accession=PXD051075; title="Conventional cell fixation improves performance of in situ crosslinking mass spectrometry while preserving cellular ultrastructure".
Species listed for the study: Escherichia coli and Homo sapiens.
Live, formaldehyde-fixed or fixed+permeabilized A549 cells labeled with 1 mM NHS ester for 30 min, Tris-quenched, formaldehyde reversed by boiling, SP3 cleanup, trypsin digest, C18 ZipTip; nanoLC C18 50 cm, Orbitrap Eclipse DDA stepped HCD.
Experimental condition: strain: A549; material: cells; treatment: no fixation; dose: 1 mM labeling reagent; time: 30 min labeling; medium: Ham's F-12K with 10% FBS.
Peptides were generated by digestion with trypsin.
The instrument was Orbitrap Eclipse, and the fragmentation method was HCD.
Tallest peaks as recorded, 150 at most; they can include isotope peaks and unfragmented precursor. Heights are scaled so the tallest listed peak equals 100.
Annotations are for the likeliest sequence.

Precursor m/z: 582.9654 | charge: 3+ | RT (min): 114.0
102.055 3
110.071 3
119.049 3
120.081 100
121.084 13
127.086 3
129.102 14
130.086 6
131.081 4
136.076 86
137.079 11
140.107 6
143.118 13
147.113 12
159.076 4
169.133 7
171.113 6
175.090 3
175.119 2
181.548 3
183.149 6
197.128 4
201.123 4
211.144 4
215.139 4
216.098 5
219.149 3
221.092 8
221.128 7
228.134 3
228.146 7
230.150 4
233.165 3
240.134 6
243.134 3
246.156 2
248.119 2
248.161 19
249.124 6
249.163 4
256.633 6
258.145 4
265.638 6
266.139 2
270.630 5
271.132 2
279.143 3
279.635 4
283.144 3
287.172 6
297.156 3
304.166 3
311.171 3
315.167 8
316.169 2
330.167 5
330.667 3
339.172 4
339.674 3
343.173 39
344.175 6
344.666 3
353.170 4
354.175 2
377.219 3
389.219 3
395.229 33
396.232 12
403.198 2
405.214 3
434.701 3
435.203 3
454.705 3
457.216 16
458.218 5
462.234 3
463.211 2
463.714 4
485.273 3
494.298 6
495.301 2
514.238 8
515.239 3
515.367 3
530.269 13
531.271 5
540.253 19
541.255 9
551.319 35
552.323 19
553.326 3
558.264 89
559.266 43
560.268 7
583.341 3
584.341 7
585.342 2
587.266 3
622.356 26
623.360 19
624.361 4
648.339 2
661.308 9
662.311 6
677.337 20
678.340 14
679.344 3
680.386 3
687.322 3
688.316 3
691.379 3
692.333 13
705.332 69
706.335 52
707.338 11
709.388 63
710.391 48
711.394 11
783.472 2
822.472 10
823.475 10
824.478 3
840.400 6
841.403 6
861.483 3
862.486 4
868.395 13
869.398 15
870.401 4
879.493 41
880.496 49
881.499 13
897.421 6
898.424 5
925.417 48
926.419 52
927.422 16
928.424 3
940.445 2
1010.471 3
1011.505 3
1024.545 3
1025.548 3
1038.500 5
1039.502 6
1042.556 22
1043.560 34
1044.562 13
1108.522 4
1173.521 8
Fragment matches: y1 +K 147.113, y2 +T 248.161, y3 +F 395.229, y4 +V 494.298, y5 +G 551.319, y6 +A 622.356, y7 +S 709.388, y8 +L 822.472, y9 +G 879.493, y10 +Y 1042.556, b2 +RA 228.146, b3 +N[+0.9840] 343.173, b4 +N 457.216, b5 +T 558.264, b5^2 279.635, b6 +F 705.332, b6^2 353.170, b7 +Y 868.395, b7^2 434.701, b8 +G 925.417, b8^2 463.211, b9 +L 1038.500, y1-18 129.102, y1-17 130.086, y2-18 230.150, y3-18 377.219, y7-18 691.379, y9-18 861.483, y10-18 1024.545, b5-18 540.253, b5-18^2 270.630, b6-18 687.322, a5 530.269, a6 677.337, a7 840.400, a8 897.421, int(SA-28) 131.081, int(GL-28) 143.118, int(SA) 159.076, int(GL) 171.113, int(LS) 201.123, int(NT) 216.098, int(YG) 221.092, int(TF-28) 221.128, int(AGV) 228.134, int(GLS-18) 240.134, int(TF) 249.124, int(GLS) 258.145, int(GVF) 304.166, int(SAGV) 315.167, int(GVFT) 405.214, imm F 120.081, imm Y 136.076, imm F isotope 121.084, imm Y isotope 137.079, y2 isotope 249.163, b5-18^2 isotope 271.132, int(SAGV) isotope 316.169, b3 isotope 344.175, y3 isotope 396.232, b7^2 isotope 435.203, b4 isotope 458.218, y4 isotope 495.301, a5 isotope 531.271, b5-18 isotope 541.255, y5 isotope 552.323, y5 2nd isotope 553.326, b5 isotope 559.266, b5 2nd isotope 560.268, y6 isotope 623.360, y6 2nd isotope 624.361, a6 isotope 678.340, a6 2nd isotope 679.344, b6 isotope 706.335, b6 2nd isotope 707.338, y7 isotope 710.391, y7 2nd isotope 711.394, y8 isotope 823.475, y8 2nd isotope 824.478, a7 isotope 841.403, y9-18 isotope 862.486, a8 isotope 898.424, b8 isotope 926.419, b8 2nd isotope 927.422, b8 3rd isotope 928.424, y10-18 isotope 1025.548, b9 isotope 1039.502
Interpretation: RAN[+0.9840]NTFYGLSAGVFTK (probable)
Modified residues: deamidation on N3
Mass error: +0.4 ppm
Matched intensity: 80%
Cleavages seen: 14 of 15
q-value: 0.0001
Source protein: Aldehyde dehydrogenase 1A1 (ALDH1A1, P00352)
Protein positions: 420-435
Protein's organism: Homo sapiens
Precursor neutral mass: 1745.874 Da